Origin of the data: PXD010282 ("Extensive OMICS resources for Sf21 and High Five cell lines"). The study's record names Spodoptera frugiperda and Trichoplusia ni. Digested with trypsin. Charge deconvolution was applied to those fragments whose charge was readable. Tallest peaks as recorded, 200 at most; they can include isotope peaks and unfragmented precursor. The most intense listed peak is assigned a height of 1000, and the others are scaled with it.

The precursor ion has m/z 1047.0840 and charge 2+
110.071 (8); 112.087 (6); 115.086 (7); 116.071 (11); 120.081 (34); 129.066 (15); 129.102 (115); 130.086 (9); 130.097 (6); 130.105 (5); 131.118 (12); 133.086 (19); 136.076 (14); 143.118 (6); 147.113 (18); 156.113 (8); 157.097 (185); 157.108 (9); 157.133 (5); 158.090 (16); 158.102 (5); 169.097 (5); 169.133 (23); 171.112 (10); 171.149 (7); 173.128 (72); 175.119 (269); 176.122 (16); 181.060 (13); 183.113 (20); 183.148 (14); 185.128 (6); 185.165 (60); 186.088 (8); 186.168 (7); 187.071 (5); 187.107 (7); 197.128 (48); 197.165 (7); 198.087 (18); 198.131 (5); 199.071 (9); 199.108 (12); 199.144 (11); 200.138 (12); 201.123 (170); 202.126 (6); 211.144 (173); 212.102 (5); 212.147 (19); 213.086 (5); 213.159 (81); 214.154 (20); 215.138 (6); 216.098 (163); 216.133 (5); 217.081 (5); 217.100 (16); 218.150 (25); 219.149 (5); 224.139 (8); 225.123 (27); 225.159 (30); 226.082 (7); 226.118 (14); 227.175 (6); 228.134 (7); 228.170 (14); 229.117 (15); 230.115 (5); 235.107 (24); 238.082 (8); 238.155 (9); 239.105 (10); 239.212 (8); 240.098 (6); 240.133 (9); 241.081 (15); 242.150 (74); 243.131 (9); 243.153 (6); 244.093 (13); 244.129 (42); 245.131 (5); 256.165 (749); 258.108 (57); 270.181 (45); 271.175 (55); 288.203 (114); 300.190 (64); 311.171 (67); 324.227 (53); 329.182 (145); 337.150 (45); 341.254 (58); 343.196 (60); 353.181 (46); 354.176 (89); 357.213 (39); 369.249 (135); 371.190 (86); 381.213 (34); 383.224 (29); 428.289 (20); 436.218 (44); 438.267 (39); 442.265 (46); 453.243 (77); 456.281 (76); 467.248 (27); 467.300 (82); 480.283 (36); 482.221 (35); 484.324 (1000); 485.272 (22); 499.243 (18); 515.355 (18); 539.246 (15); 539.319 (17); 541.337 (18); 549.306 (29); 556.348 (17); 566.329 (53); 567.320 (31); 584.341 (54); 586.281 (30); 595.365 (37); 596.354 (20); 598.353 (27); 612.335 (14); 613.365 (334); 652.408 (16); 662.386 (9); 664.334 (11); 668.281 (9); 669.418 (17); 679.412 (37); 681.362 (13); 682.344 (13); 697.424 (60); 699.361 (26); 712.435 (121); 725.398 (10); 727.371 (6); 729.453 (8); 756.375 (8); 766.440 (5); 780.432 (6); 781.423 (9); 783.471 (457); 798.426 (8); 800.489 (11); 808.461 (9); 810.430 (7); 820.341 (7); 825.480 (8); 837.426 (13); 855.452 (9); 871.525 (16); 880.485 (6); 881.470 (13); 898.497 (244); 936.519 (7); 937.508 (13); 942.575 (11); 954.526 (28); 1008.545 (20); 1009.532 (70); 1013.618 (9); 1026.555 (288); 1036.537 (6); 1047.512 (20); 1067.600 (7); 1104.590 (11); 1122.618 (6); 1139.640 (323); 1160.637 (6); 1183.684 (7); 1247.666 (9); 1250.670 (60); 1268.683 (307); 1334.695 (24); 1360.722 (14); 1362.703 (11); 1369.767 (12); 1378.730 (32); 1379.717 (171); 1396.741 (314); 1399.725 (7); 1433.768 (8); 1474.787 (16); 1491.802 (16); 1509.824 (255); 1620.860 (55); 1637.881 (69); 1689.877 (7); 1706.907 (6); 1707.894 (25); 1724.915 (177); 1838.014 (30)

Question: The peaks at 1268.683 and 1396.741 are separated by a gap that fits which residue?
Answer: The separation is 128.058, consistent with glutamine (Q) at residue mass 128.059.

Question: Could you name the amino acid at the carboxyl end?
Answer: Arginine, R.

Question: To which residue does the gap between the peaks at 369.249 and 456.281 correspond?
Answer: The match is serine (S): gap 87.032, residue mass 87.032.

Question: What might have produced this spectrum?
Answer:
- GVVLSQLQELQDAVEPVLR 99%

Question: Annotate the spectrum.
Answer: R-NH3 immonium at 112.087 | a2 at 129.102 | a2 M+1 at 130.105 | int. AV-CO at 143.118 | b2 at 157.097 | y1-H2O at 157.108 | y1-NH3 at 158.090 | int. PV-CO at 169.133 | int. AV at 171.112 | int. VV-CO at 171.149 | int. LS-CO at 173.128 | y1 at 175.119 | y1 M+1 at 176.122 | int. LS-H2O at 183.113 | int. VL-CO at 185.165 | int. VL-CO M+1 at 186.168 | int. DA at 187.071 | int. PV at 197.128 | int. SQ-H2O at 198.087 | int. PV M+1 at 198.131 | int. VV at 199.144 | int. LS at 201.123 | int. LS M+1 at 202.126 | int. VL at 213.159 | int. QL-CO at 214.154 | int. SQ at 216.098 | int. SQ M+1 at 217.100 | a3 at 228.170 | int. VE at 229.117 | int. QE-CO at 230.115 | b3-H2O at 238.155 | int. QE-H2O at 240.098 | int. QL at 242.150 | int. QL M+1 at 243.153 | int. QD at 244.093 | b3 at 256.165 | int. QE at 258.108 | y2-NH3 at 271.175 | y2 at 288.203 | int. VLS at 300.190 | int. LSQ-H2O at 311.171 | int. LSQ at 329.182 | a4 at 341.254 | int. LQE-H2O at 353.181 | b4 at 369.249 | int. LQE at 371.190 | a5 at 428.289 | b5-H2O at 438.267 | int. LSQL at 442.265 | b5 at 456.281 | y4-NH3 at 467.300 | y4 at 484.324 | a6 at 556.348 | b6-H2O at 566.329 | b6 at 584.341 | y5 at 613.365 | b7-H2O at 679.412 | b7 at 697.424 | y6 at 712.435 | y7-NH3 at 766.440 | y7 at 783.471 | b8-NH3 at 808.461 | b8 at 825.480 | y8-H2O at 880.485 | y8-NH3 at 881.470 | y8 at 898.497 | b9-H2O at 936.519 | b9 at 954.526 | y9-H2O at 1008.545 | y9-NH3 at 1009.532 | y9 at 1026.555 | b10 at 1067.600 | y10-NH3 at 1122.618 | y10 at 1139.640 | y11-H2O at 1250.670 | y11 at 1268.683 | y12-H2O at 1378.730 | y12-NH3 at 1379.717 | y12 at 1396.741 | y13-H2O at 1491.802 | y13 at 1509.824 | y14-NH3 at 1620.860 | y14 at 1637.881 | b16-NH3 at 1689.877 | b16 at 1706.907 | y15-NH3 at 1707.894 | y15 at 1724.915 | y16 at 1838.014

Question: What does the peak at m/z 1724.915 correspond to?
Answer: Identity of m/z 1724.915: y15 - the last 15 residues (SQLQELQDAVEPVLR), charge 1+.

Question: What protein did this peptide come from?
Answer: Eukaryotic translation initiation factor 3 subunit E (SFRICE_000080, A0A2H1X346, Spodoptera frugiperda), residues 78 to 96; it is shared, with other genes numbering 2.

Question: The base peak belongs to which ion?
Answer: You are looking at y4 at m/z 484.324, which corresponds to the last 4 residues (PVLR), charge 1+.

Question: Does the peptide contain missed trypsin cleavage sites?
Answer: No missed sites.